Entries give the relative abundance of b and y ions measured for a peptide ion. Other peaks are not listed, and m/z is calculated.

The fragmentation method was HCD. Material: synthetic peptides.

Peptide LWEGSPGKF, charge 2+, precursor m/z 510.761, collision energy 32
166.086 9 y1
294.181 17 y2
300.171 58 b2
351.203 8 y3
429.213 3 b3
448.255 100 y4
454.219 4 y8++
535.287 14 y5
573.267 1 b5
592.309 41 y6
721.352 96 y7
907.431 27 y8

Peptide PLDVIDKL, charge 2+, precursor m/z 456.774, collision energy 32
132.102 13 y1
211.144 41 b2
260.197 67 y2
326.171 100 b3
375.224 54 y3
425.239 65 b4
488.308 24 y4
538.324 11 b5
587.376 18 y5
653.350 17 b6
702.403 64 y6
781.445 2 b7
815.487 40 y7

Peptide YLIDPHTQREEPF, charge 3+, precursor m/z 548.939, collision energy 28
166.086 3 y1
263.139 13 y2
277.155 21 b2
390.239 1 b3
505.266 6 b4
522.249 7 y8++
570.775 100 y9++
628.289 7 y10++
684.831 40 y11++
741.373 15 y12++
805.384 2 y6
906.432 7 y7
1043.490 1 y8

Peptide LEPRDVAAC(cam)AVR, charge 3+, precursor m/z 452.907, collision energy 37
175.119 26 y1
243.134 11 b2
253.131 1 y4++
274.187 5 y2
340.187 1 b3
345.224 12 y3
505.255 18 y4
509.267 4 y9++
557.793 100 y10++
576.292 19 y5
611.315 8 b5
622.314 4 y11++
647.329 14 y6
710.383 3 b6
746.398 10 y7
781.420 4 b7
852.457 2 b8
861.425 14 y8

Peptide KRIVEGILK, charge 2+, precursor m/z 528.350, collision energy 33
147.113 77 y1
260.197 43 y2
285.203 4 b2
313.703 1 b5++
342.214 6 b6++
373.281 2 y3
398.756 20 b7++
430.302 8 y4
455.298 4 b8++
464.303 3 y8++
497.356 5 b4
559.345 3 y5
626.398 17 b5
658.413 1 y6
683.420 42 b6
771.497 5 y7
796.504 100 b7
909.588 48 b8
927.599 9 y8

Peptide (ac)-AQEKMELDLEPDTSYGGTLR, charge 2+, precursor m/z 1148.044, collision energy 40
175.119 41 y1
242.114 79 b2
288.203 9 y2
371.156 31 b3
446.272 6 y4
499.251 9 b4
503.294 14 y5
630.292 26 b5
666.357 9 y6
753.389 9 y7
759.334 11 b6
854.437 100 y8
969.464 8 y9
1066.516 100 y10
1195.559 11 y11
1308.643 35 y12
1423.670 17 y13
1536.754 10 y14
1796.837 4 y16

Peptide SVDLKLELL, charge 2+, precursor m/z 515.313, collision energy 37
132.102 90 y1
187.108 100 b2
245.186 42 y2
302.135 76 b3
415.219 24 b4
615.408 21 y5
656.398 20 b6
785.440 35 b7
843.519 25 y7